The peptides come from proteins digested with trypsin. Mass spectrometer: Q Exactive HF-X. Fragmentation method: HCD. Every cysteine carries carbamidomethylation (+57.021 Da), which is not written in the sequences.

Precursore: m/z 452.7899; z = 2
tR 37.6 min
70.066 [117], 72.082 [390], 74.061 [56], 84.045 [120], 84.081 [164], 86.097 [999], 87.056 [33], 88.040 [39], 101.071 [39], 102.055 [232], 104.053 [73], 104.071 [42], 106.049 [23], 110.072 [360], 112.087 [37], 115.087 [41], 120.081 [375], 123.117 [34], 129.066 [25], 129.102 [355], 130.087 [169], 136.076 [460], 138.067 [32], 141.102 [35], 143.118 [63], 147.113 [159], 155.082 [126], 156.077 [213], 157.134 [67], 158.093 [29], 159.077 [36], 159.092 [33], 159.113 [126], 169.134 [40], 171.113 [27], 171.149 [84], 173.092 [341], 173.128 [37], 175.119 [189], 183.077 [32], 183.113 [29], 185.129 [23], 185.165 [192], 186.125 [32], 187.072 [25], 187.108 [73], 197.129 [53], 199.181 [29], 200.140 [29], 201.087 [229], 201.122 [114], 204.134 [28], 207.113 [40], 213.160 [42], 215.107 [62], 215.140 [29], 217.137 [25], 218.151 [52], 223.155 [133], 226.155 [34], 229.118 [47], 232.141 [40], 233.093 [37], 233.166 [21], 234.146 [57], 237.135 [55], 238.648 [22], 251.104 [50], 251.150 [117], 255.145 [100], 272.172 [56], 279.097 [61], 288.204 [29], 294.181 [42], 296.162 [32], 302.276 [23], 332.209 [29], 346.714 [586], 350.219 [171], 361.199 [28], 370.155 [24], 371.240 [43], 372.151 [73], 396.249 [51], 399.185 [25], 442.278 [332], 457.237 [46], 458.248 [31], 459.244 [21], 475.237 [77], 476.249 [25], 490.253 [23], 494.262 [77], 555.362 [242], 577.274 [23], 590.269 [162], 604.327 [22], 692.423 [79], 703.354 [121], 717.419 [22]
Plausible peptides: {"LVHIAVPR": 0.99}
Mods: none | Chemical formula: C42H73N13O9 | Explained intensity: 39% | Bond coverage: 7 of 7 | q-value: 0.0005
Assigned peaks: 70.066: P immonium, 72.082: V immonium, 86.097: L/I immonium, 110.072: H immonium, 112.087: R-NH3 immonium, 158.093: y1-NH3, 175.119: y1, 185.165: a2, 213.160: b2, 255.145: y2-NH3, 272.172: y2, 332.209: b3-H2O, 346.714: y6^2, 350.219: b3, 371.240: y3, 396.249: y7^2, 442.278: y4, 555.362: y5, 692.423: y6